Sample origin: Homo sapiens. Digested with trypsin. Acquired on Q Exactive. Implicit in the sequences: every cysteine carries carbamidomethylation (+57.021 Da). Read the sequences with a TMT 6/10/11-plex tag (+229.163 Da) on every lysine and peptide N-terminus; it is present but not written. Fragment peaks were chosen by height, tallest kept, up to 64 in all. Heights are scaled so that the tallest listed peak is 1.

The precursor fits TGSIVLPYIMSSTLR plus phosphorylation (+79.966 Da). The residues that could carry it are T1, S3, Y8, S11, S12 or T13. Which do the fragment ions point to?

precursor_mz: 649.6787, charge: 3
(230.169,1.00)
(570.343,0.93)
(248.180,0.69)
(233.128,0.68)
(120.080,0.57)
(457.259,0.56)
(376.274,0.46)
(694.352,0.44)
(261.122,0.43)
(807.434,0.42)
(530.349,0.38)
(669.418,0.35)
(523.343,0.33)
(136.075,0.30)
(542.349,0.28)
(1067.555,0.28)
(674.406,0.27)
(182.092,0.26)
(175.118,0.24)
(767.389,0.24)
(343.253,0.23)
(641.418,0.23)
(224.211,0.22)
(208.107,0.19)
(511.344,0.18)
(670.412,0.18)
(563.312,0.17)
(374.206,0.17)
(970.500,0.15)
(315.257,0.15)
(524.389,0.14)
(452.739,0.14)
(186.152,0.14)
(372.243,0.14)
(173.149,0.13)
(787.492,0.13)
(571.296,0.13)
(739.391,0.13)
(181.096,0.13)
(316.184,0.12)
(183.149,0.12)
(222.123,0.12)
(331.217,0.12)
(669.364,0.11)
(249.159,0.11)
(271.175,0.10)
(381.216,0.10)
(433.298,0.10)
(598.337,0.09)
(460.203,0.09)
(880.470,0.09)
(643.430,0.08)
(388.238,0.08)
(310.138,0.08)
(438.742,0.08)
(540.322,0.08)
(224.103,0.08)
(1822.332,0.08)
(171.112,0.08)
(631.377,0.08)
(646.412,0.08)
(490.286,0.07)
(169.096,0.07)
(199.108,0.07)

The site turns out to be S3: TGS[Phospho]IVLPYIMSSTLR. S3 fits b1 at 331.217 and b2 at 388.238; the alternative, T1, fails to. Placement on S3 fits b5 at 767.389, y8 at 970.500 and y9 at 1067.555; placement on Y8 does not. Supporting ion data: y6 at 694.352, y7 at 807.434 and y9 at 1067.555. Fit: S3, not S11.

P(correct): 99%
Assigned peaks:
y1	175.118
y5	563.312
y6	694.352
y7	807.434
y8	970.500
y9	1067.555
b1	331.217
b2	388.238
b5	767.389
b6	880.470
y2-NH3	271.175
b3-H3PO4	457.259
b4-H3PO4	570.343
a5	739.391
internal LPY	374.206
imm. Y	136.075
whole tag	230.169